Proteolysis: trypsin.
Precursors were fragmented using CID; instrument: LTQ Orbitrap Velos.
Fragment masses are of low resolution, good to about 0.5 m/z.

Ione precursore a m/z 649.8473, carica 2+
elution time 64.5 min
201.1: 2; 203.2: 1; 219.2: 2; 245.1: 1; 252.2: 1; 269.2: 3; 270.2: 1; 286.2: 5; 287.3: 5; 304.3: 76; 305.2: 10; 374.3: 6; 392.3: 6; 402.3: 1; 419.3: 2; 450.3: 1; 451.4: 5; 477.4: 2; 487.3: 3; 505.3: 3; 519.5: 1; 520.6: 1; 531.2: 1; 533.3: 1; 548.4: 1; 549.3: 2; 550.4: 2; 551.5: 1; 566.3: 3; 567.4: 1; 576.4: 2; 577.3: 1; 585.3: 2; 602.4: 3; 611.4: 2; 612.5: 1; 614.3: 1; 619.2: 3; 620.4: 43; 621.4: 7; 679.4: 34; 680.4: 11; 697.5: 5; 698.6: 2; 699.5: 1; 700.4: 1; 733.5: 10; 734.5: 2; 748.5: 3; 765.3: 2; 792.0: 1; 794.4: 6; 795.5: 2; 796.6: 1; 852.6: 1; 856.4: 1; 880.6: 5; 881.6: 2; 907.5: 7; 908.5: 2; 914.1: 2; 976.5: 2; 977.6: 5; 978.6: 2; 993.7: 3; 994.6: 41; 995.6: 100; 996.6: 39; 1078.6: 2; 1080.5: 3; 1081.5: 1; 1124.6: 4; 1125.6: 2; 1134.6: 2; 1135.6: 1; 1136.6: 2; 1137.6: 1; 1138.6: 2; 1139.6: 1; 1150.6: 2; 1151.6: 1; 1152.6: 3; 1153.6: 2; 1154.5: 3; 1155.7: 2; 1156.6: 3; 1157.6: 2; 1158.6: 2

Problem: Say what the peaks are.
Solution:
  995.6 b6
  304.3 y2
  620.4 b3
  996.6 b6 iso1
  679.4 y5
  680.4 y5 iso1
  733.5 b4
  621.4 b3 iso1
  907.5 y7
  794.4 y6
  392.3 b1
  287.3 y2-NH3
  977.6 b6-H2O
  880.6 b5
  286.2 y2-H2O
  1124.6 b7
  602.4 b3-H2O
  505.3 b2
  566.3 y4
  487.3 b2-H2O
  908.5 y7 iso1
  978.6 b6-H2O iso1
  795.5 y6 iso1
  734.5 b4 iso1
  881.6 b5 iso1
  1125.6 b7 iso1
  567.4 y4 iso1

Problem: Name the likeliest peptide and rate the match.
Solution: [+304.2054]-SLDIFDER
Confidence: 99%
Could also be: -